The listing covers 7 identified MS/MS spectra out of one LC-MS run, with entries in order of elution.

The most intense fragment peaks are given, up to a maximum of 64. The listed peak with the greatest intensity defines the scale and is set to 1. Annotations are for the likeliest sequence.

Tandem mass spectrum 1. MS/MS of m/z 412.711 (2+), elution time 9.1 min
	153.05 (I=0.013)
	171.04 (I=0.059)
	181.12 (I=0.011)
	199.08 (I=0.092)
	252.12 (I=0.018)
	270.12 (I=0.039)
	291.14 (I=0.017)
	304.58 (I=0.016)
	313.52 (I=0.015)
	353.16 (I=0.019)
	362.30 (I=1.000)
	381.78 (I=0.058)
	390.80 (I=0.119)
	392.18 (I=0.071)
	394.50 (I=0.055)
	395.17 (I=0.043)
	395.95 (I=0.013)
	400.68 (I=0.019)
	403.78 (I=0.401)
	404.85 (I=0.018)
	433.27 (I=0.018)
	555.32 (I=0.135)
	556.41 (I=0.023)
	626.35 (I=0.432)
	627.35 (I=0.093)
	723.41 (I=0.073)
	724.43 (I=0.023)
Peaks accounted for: y3 +GSK 291.14, y4 +T 392.18, y5 +Y 555.32, y6 +A 626.35, y7 +P 723.41, y7 2+ 362.30, b2 +TP 199.08, b3 +A 270.12, b2-H2O 181.12, b3-H2O 252.12, a2 171.04, prec-H2O 2+ 403.78, y5 isotope 556.41, y6 isotope 627.35, y7 isotope 724.43
What it could be:
1. TPAYTGSK (prob. 0.99)
Monoisotopic mass: 823.4076 Da; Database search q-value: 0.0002

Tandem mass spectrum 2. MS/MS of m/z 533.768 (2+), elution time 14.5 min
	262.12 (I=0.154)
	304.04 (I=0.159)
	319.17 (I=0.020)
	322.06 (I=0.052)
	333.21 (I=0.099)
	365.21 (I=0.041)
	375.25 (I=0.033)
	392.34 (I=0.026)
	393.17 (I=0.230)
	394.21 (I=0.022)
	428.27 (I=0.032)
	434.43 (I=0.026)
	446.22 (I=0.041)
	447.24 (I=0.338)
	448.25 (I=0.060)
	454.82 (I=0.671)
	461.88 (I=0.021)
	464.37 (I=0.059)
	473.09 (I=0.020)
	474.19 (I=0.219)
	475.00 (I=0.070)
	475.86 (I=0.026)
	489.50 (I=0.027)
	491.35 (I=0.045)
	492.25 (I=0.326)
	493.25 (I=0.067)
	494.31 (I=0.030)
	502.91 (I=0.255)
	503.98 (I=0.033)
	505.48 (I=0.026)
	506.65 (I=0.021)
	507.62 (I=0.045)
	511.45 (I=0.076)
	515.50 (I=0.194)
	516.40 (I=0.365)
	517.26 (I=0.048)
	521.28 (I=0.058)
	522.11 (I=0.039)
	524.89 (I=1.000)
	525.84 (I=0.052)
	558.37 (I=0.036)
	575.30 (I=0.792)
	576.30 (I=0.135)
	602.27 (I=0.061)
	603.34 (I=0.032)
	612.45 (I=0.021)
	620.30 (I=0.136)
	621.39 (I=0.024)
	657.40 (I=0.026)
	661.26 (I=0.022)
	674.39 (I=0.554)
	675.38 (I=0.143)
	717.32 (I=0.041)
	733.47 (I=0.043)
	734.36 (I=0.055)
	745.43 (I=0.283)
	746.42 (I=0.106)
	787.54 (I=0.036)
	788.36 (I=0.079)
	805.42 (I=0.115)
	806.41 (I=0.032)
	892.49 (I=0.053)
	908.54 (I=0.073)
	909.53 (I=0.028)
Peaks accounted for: y2 +SR 262.12, y3 +A 333.21, y4 +N 447.24, y5 +Q 575.30, y6 +V 674.39, y7 +A 745.43, y8 +Y 908.54, y8 2+ 454.82, b3 +GTY 322.06, b4 +A 393.17, b5 +V 492.25, b6 +Q 620.30, b7 +N 734.36, b8 +A 805.42, b9 +S 892.49, y5-NH3 558.37, y6-NH3 657.40, b3-H2O 304.04, b4-H2O 375.25, b5-H2O 474.19, b6-H2O 602.27, b7-NH3 717.32, b8-NH3 788.36, a4 365.21, prec-H2O 2+ 524.89, b4 isotope 394.21, y4 isotope 448.25, b5-H2O isotope 475.00, b5 isotope 493.25, y5 isotope 576.30, b6 isotope 621.39, y6 isotope 675.38, y7 isotope 746.42, b8 isotope 806.41, y8 isotope 909.53
What it could be:
1. GTYAVQNASR (prob. 0.99)
Monoisotopic mass: 1065.5203 Da; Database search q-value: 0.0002

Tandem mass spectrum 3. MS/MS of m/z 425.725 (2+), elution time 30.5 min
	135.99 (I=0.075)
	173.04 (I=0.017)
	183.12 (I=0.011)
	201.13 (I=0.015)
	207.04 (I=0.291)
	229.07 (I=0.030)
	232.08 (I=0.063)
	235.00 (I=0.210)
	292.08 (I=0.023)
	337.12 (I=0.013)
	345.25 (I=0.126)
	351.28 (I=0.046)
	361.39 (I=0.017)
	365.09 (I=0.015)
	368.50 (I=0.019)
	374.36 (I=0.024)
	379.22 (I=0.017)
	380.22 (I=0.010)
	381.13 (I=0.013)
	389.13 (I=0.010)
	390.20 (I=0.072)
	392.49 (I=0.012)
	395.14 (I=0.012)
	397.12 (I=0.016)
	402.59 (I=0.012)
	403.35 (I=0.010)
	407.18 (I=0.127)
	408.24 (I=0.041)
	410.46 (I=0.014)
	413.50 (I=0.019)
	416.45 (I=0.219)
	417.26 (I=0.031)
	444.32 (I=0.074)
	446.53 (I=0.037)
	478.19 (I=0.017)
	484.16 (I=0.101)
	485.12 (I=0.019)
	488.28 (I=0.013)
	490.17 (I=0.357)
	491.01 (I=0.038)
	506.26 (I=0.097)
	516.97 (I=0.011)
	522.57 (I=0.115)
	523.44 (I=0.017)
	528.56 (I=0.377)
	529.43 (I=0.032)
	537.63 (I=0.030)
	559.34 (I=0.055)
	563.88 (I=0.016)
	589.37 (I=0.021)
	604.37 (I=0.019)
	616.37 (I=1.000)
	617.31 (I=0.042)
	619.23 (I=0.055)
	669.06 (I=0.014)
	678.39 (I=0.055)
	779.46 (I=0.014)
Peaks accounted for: y2 +GR 232.08, y3 +L 345.25, y4 +V 444.32, y5 +D 559.34, y6 +G 616.37, b2 +AY 235.00, b3 +G 292.08, b4 +D 407.18, b5 +V 506.26, b6 +L 619.23, a2 207.04, prec-H2O 2+ 416.45, imm(Y) 135.99, b4 isotope 408.24, y6 isotope 617.31
What it could be:
1. AYGDVLGR (prob. 0.99)
Monoisotopic mass: 849.4345 Da; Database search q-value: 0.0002

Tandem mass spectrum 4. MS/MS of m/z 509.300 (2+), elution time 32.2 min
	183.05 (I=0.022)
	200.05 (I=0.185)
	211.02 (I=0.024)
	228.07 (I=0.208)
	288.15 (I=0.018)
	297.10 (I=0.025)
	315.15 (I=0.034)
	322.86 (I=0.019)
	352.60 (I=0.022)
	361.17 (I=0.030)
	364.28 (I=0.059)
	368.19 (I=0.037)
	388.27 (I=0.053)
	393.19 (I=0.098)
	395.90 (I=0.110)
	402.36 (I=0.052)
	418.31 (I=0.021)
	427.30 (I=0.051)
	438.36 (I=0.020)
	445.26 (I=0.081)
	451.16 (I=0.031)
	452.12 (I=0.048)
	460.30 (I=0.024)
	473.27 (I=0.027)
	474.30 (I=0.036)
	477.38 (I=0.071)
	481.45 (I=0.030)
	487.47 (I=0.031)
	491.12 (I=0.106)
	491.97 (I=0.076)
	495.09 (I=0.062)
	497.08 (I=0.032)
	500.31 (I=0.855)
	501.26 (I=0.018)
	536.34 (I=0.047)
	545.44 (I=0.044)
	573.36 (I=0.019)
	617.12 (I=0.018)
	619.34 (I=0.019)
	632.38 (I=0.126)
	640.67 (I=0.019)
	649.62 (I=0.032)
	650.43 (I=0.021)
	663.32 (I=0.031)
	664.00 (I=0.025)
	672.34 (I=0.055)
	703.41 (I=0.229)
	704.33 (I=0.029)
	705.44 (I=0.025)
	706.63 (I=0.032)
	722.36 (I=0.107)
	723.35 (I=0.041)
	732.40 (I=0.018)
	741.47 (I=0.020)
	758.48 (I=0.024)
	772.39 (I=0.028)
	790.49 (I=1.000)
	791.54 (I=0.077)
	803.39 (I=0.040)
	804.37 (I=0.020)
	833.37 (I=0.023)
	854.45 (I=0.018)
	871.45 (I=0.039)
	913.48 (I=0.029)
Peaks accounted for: y4 474.30, y5 +A 545.44, y6 +S 632.38, y7 +A 703.41, y8 +S 790.49, y8 2+ 395.90, b2 +NL 228.07, b3 +S 315.15, b5 +AS 473.27, b8 +ATL 758.48, b9 +I 871.45, y8-H2O 772.39, b2-NH3 211.02, b3-H2O 297.10, b4-H2O 368.19, b9-NH3 854.45, a2 200.05, a5 445.26, prec-H2O 2+ 500.31, y7 isotope 704.33, y8 isotope 791.54
What it could be:
1. NLSASATLIK (prob. 0.99)
Monoisotopic mass: 1016.5866 Da; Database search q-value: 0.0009

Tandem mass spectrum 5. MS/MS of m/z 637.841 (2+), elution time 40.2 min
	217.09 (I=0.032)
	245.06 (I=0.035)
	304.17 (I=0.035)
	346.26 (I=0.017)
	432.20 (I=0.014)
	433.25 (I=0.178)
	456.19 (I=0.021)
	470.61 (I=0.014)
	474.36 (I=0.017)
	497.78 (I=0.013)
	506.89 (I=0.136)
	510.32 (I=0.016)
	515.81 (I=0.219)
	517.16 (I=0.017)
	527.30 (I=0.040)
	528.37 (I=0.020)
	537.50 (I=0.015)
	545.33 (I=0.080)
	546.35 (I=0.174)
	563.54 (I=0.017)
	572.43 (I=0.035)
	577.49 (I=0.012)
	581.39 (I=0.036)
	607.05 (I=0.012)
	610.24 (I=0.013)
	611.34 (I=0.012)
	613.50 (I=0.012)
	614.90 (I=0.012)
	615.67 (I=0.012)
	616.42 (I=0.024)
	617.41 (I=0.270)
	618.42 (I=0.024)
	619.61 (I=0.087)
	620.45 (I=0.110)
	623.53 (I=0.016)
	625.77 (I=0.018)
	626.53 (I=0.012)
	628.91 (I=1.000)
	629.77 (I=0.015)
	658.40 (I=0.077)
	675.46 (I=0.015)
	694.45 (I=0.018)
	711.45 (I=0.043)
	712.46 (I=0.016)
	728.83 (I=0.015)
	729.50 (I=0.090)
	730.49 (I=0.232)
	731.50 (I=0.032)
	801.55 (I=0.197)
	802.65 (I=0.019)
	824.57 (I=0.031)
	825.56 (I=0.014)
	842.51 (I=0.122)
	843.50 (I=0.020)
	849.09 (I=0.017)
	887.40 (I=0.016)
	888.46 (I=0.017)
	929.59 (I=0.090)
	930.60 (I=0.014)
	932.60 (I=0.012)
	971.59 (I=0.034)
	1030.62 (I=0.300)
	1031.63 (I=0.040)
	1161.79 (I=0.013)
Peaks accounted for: y2 +ER 304.17, y3 +E 433.25, y4 +I 546.35, y5 +A 617.41, y6 +L 730.49, y7 +A 801.55, y8 +Q 929.59, y9 +T 1030.62, y9 2+ 515.81, y10 2+ +M 581.39, b2 +IM 245.06, b5 +TQA 545.33, b6 +L 658.40, b7 +A 729.50, b8 +I 842.51, b9 +E 971.59, y9-H2O 2+ 506.89, y10-H2O 2+ 572.43, b4-H2O 456.19, b5-H2O 527.30, b7-H2O 711.45, b8-H2O 824.57, a2 217.09, prec-H2O 2+ 628.91, y5 isotope 618.42, y6 isotope 731.50, y7 isotope 802.65, b8 isotope 843.50, y8 isotope 930.60, y9 isotope 1031.63
What it could be:
1. IMTQALAIEER (prob. 0.99)
Monoisotopic mass: 1273.6700 Da; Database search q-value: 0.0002

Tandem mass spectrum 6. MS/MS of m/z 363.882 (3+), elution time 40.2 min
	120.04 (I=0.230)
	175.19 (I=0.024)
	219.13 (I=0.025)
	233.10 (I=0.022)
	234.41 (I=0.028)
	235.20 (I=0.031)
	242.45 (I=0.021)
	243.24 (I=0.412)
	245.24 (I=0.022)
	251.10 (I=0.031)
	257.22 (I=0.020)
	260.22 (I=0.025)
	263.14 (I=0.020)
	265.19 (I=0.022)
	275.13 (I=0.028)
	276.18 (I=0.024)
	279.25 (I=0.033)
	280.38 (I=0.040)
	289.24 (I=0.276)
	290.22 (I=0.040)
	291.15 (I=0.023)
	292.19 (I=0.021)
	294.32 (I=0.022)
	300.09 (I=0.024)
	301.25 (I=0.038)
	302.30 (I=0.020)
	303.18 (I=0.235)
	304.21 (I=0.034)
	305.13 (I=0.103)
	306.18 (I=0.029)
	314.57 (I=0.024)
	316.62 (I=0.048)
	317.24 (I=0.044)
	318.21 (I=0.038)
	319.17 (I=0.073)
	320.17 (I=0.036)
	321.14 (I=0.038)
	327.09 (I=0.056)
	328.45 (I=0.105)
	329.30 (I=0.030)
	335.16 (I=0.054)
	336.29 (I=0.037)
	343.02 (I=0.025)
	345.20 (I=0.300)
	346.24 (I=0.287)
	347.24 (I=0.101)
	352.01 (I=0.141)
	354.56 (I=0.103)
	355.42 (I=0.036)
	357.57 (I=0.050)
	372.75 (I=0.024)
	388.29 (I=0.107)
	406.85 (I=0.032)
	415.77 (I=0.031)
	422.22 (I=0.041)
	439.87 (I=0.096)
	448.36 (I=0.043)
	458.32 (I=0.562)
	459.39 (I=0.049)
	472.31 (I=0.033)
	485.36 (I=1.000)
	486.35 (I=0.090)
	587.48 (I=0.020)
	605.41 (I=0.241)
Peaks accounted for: y2 +LK 260.22, y3 +Q 388.29, y4 +P 485.36, y4 2+ 243.24, b4 458.32, b5 +F 605.41, b5 2+ 303.18, b6 2+ +P 352.01, imm(F) 120.04, b4 isotope 459.39, y4 isotope 486.35
What it could be:
1. KLTDFPQLK (prob. 0.99)
Monoisotopic mass: 1088.6230 Da; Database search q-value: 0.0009

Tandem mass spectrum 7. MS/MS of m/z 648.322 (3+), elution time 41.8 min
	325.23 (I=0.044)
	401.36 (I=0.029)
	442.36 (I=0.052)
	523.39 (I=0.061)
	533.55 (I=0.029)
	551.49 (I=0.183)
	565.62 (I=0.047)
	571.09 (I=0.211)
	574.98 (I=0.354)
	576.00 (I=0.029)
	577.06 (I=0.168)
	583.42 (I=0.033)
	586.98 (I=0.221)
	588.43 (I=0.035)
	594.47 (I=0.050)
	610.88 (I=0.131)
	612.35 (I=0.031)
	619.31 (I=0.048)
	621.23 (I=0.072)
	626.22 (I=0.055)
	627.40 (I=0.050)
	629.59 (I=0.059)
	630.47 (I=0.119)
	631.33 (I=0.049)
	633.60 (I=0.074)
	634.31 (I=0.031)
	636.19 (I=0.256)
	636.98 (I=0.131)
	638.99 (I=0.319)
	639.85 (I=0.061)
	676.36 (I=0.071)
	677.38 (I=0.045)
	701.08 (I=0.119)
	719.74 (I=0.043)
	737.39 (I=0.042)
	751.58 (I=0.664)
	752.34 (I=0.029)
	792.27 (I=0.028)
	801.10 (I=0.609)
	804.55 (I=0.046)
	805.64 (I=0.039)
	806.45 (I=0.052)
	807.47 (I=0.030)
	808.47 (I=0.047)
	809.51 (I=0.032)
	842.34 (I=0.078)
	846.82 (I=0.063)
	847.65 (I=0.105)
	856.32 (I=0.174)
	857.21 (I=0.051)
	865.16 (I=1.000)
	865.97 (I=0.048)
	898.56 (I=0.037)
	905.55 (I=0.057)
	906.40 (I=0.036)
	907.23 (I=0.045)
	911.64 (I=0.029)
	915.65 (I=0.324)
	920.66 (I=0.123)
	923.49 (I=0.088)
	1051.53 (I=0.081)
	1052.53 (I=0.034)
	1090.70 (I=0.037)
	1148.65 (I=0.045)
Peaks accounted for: y9 2+ 551.49, y10 2+ +A 586.98, y11 2+ +V 636.19, y12 2+ +E 701.08, y13 2+ +T 751.58, y14 2+ +V 801.10, y15 2+ +Q 865.16, y15 3+ 577.06, y16 2+ +T 915.65, y16 3+ 610.88, b4 442.36, b8 842.34, b12 2+ 638.99, y15-H2O 3+ 571.09, y15-H2O 2+ or y15-NH3 2+ 856.32
What it could be:
1. ITQVTEVAGM(+15.99)DDELHIR (prob. 0.99)
Monoisotopic mass: 1941.9466 Da; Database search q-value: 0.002

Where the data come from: Sample conditions: run type: fraction series; organism: Methanosaeta and Candidatus Velamenicoccus archaeovorus (enrichment culture); material: cells; medium: methanogenic medium with limonene as carbon source; extract: 10 000 S pellet (10kS cells); fraction: gel slice 01. enzyme=trypsin. Run on LTQ Orbitrap Velos, fragmented with CID. Expect fragment mass errors of up to 0.5 m/z.